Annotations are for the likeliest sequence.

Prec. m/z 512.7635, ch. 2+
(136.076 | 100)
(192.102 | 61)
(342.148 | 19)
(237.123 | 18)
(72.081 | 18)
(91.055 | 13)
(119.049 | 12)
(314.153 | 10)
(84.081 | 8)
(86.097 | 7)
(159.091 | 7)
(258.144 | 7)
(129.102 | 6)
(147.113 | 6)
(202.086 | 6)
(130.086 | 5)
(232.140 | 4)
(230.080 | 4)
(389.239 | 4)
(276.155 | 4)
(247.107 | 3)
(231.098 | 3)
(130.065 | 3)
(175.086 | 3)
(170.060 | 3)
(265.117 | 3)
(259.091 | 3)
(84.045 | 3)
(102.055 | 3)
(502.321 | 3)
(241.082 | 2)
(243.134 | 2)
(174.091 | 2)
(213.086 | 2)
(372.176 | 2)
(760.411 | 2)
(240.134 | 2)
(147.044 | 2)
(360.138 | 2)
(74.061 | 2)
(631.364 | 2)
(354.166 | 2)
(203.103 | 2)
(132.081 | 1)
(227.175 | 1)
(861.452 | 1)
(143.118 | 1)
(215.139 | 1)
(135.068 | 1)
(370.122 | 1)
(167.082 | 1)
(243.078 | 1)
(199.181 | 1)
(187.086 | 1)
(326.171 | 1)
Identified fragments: 136.076 (immonium Y); 237.123 (a2); 84.081 (immonium K-NH3); 86.097 (immonium L/I); 258.144 (y2-H2O); 129.102 (y1-H2O); 147.113 (y1); 130.086 (y1-NH3); 389.239 (y3); 276.155 (y2); 247.107 (b2-H2O); 231.098 (TE internal); 265.117 (b2); 259.091 (EE internal); 84.045 (immonium E-H2O); 102.055 (immonium E); 502.321 (y4); 241.082 (EE-H2O internal); 243.134 (EL internal); 213.086 (TE-H2O internal); 372.176 (EEL internal); 760.411 (y6); 360.138 (TEE internal); 74.061 (immonium T); 631.364 (y5); 354.166 (EEL-H2O internal); 203.103 (TE-CO internal); 227.175 (LL internal); 861.452 (y7); 215.139 (EL-CO internal); 199.181 (LL-CO internal)
Peptide call: YTEELLEK (almost certain)
Monoisotopic mass: 1023.5124 Da
Error: +0.0 ppm
Share of listed intensity explained: 54%
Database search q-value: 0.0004
Measured neutral mass: 1023.512 Da
Order not fixed by the main ion series: none

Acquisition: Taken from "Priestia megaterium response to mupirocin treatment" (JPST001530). Sample organism: Priestia megaterium NBRC 15308 = ATCC 14581. Sample conditions: strain: NBRC 15308 (ATCC 14581). Digestion: trypsin. Analysis was carried out on Q Exactive.